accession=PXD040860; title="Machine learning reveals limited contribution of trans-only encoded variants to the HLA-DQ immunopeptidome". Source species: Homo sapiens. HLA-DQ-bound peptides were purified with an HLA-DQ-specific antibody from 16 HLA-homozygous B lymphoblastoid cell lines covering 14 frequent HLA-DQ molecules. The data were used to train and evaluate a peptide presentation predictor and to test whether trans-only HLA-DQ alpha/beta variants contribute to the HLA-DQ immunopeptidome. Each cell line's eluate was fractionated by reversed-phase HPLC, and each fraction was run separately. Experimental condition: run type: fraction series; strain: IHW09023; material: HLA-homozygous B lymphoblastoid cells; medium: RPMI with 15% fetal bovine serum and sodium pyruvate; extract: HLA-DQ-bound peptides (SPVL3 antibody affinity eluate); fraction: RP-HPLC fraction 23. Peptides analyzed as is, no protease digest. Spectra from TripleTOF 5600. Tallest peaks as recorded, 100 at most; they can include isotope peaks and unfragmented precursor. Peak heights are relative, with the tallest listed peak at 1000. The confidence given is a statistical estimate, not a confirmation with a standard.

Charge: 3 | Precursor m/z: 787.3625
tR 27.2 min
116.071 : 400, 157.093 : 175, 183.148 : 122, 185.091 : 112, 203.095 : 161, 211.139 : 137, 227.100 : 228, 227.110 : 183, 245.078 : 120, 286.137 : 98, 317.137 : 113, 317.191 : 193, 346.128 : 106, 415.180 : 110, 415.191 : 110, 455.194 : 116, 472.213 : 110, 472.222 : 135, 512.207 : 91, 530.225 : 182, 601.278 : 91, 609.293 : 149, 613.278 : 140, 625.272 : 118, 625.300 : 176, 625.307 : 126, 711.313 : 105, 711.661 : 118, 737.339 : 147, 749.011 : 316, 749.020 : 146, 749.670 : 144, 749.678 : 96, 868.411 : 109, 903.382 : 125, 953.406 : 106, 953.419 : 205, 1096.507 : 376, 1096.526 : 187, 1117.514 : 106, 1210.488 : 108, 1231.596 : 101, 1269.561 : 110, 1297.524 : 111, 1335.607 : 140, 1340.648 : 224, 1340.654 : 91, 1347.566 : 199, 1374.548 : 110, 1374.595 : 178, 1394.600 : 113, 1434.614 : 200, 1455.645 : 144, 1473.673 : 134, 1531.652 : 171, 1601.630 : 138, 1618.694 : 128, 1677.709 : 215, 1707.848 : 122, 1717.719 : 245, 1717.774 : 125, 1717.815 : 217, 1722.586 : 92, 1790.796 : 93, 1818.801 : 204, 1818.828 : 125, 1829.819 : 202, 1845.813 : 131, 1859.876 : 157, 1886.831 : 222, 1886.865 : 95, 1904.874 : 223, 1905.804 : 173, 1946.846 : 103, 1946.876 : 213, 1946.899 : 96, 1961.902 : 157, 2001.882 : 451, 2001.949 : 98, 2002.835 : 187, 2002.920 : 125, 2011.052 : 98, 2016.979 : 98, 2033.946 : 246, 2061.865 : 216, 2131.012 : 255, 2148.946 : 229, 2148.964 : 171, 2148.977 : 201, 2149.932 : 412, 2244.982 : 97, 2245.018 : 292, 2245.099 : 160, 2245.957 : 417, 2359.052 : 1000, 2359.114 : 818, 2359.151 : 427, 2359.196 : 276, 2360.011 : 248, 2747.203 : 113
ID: LPSTEDVYDCRVEHWGLDEP
Assignment confidence: 90%
Modified residues: none; Elemental formula: C103H150N26O36S; Theoretical neutral mass: 2359.0427 Da; Cleavages seen: 8 of 19; Protein: HLA class II histocompatibility antigen, DR alpha chain (HLA-DRA, P01903); Location: 179-198; Organism: Homo sapiens; Order not fixed by the main ion series: S3-T4, E5-D6, C10-E19
Annotation: 116.071 y1 | 183.148 a2 | 211.139 b2 | 227.100 y2-H2O | 625.272 b6-H2O | 749.670 y19+++ | 1340.648 y11 | 1455.645 y12 | 1601.630 y13-NH3 | 1618.694 y13 | 1717.774 y14 | 1961.902 y16 | 2149.932 y18 | 2244.982 b19